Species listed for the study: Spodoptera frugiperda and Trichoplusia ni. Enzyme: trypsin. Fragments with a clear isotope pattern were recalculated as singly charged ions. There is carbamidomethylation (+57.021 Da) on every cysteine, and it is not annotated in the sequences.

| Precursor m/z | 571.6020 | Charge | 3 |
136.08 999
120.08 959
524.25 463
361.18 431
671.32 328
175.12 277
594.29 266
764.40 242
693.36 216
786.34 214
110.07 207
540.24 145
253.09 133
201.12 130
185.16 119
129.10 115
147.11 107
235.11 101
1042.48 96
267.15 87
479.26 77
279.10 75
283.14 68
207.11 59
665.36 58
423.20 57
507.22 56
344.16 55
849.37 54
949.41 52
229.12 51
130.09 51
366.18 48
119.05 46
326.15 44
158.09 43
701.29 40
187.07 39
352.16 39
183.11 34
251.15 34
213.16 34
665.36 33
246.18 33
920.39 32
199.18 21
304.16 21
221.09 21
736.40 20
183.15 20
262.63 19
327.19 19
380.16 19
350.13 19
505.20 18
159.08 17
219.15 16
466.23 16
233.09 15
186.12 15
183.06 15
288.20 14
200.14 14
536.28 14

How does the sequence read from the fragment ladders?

The precursor m/z of 571.6020 at charge 3+ translates to a neutral mass of 1711.784 Da.

Take water plus a proton (19.018) as the start and read the y series from the C-terminus:
y1 175.12: +156.10 = R
y2 304.16: +129.04 = E
y3 361.18: +57.02 = G
y4 524.25: +163.07 = Y
y5 671.32: +147.07 = F
y6 786.34: +115.02 = D
y7 949.41: +163.07 = Y
Last y -> MH+ (whole peptide): 763.38 = a stretch that the mass alone does not identify

b ladder as read from the N-terminus, with a proton (1.007) as the base:
b2 229.12: +228.11 = possibly D + L/I, or E + V, or M + P
b4 479.26: +250.14 = possibly H + L/I
b5 594.29: +115.03 = D
b6 693.36: +99.07 = V
b7 764.40: +71.04 = A
b9 1042.48: +278.08 = possibly D + Y, or M + M(+15.99)

Sequence with mass gaps: [228.11][250.14]DVAYDFYGER.

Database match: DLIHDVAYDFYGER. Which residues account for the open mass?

The gap of 228.11 is DL, calculated 228.111.
The gap of 250.14 is IH, calculated 250.143.
Its calculated mass is 1711.784 Da, and the precursor gives 1711.784.

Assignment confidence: 0.99
Explained peaks:
  110.07 imm(H)
  120.08 imm(F)
  136.08 imm(Y)
  158.09 y1-NH3
  159.08 internal GE-CO
  175.12 y1
  187.07 internal GE
  201.12 a2
  207.11 internal AY-CO
  221.09 internal YG
  229.12 b2
  235.11 internal AY
  251.15 internal IH
  253.09 internal HD
  262.63 y4 2+
  279.10 internal YD
  304.16 y2
  344.16 y3-NH3
  350.13 internal AYD
  352.16 internal HDV
  361.18 y3
  366.18 internal IHD
  423.20 internal HDVA
  479.26 b4
  507.22 y4-NH3
  524.25 y4
  594.29 b5
  665.36 a6
  671.32 y5
  693.36 b6
  736.40 a7
  764.40 b7
  786.34 y6
  949.41 y7
  1042.48 b9